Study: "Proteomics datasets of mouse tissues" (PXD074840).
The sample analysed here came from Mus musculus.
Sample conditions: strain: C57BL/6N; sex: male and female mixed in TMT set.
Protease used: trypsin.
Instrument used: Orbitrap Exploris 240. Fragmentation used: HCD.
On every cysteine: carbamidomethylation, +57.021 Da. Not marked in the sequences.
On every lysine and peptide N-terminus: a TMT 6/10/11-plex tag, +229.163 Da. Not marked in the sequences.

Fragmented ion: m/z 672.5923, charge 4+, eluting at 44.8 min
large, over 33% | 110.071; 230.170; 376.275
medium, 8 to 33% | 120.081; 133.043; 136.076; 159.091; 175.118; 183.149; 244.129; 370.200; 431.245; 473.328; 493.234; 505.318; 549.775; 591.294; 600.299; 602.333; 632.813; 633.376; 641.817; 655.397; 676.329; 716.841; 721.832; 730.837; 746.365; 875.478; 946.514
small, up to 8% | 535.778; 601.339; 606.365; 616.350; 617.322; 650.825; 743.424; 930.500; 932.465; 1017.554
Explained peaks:
- 376.275: y(1) +K
- 505.318: y(2) +E
- 633.376: y(3) +Q
- 875.478: y(6) +GGQ
- 946.514: y(7) +A
- 1017.554: y(8) +A
- 602.333: b(4)
- 370.200: b(5)++ +H
- 493.234: b(7)++ +MD
- 549.775: b(8)++ +L
- 600.299: b(9)++ +T
- 650.825: b(10)++ +T
- 730.837: b(11)++ +C
- 616.350: y(3)-NH3
- 743.424: y(4)-H2O
- 591.294: b(9)-H2O++
- 641.817: b(10)-H2O++
- 721.832: b(11)-H2O++
- 110.071: Imm-H
- 133.043: Imm-C(cam)
- 230.170: cleaved tag
Match: VSGEHMDLTTCPLAAGGQQEK
Assignment confidence: 99%
Chemical formula: C107[13C]8H189N29[15N]2O38S2
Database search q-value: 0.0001
Protein's organism: Mus musculus
Order not fixed by the main ion series: V1-E4, M6-D7, P12-L13, G16-Q18